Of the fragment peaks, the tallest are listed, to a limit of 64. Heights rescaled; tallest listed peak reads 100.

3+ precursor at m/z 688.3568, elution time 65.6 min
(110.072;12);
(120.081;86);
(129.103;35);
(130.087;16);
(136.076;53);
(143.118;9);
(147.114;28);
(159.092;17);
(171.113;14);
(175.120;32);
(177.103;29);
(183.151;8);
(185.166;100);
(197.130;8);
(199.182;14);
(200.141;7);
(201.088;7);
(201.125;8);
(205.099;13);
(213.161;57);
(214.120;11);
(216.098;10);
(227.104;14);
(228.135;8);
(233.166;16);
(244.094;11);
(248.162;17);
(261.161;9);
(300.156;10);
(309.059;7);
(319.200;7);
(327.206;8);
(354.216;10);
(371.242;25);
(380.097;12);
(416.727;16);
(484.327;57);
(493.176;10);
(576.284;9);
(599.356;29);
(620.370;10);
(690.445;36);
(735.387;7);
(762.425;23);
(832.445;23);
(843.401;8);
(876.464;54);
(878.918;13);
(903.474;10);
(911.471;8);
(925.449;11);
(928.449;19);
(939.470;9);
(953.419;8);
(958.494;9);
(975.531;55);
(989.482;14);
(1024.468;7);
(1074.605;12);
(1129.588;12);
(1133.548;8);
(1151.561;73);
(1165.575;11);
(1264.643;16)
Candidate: GFDQSQVNLVVNYDLPVR (prob. 0.99)
Modified residues: none
Chemical formula: C92H143N25O29
Calculated mass: 2062.0484 Da
Error: +0.1 ppm
Share of listed intensity explained: 39%
Residues whose order the peaks leave open: G1-F2, D3-L9, P16-V17
Assigned peaks:
m/z 120.081: immonium F
m/z 136.076: immonium Y
m/z 175.120: y1
m/z 177.103: a2
m/z 205.099: b2
m/z 327.206: VNL internal
m/z 354.216: y3-NH3
m/z 371.242: y3
m/z 484.327: y4
m/z 599.356: y5
m/z 762.425: y6
m/z 876.464: y7
m/z 958.494: y8-NH3
m/z 975.531: y8
m/z 989.482: b9
m/z 1074.605: y9

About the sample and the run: The digestion used trypsin. Fragmented using HCD.